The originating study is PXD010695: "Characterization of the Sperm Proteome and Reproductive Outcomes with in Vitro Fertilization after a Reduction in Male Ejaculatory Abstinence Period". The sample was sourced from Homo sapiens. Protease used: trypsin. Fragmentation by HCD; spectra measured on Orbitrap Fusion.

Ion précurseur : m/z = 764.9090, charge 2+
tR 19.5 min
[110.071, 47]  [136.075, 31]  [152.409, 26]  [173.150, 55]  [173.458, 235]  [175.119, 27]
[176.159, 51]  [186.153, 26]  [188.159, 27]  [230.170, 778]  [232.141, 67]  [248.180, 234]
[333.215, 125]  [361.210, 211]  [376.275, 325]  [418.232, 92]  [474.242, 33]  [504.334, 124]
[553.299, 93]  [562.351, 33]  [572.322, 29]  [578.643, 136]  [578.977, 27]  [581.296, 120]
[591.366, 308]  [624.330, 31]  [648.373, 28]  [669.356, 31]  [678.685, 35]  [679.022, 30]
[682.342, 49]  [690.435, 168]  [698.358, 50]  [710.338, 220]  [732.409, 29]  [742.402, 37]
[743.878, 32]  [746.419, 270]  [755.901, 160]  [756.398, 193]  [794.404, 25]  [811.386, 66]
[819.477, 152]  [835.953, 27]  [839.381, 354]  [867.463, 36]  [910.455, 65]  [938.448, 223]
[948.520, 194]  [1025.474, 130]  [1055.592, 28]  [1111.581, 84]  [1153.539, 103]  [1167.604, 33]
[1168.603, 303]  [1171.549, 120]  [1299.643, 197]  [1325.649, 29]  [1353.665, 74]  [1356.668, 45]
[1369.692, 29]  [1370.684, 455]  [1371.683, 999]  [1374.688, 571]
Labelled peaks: {"376.275": "y1+", "504.334": "y2+", "591.366": "y3+", "690.435": "y4+", "819.477": "y5+", "948.520": "y6+", "1111.581": "y7+", "1168.603": "y8+", "361.210": "b1+", "418.232": "b2+", "581.296": "b3+", "710.338": "b4+", "839.381": "b5+", "938.448": "b6+", "1025.474": "b7+", "1153.539": "b8+", "333.215": "a1+", "553.299": "a3+", "682.342": "a4+", "811.386": "a5+", "910.455": "a6+", "755.901": "p-H2O++", "756.398": "p-NH3++", "136.075": "immonium Y", "230.170": "tag ion"}
Candidate: (tmt)-MGYEEVSQK(tmt)
Estimated confidence: high, 99%
Could also be: nothing close
Calculated monoisotopic mass: 1527.8009 Da
Error: +1.7 ppm
Bonds covered: 8 of 8
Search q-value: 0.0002
Observed mass: 1527.803 Da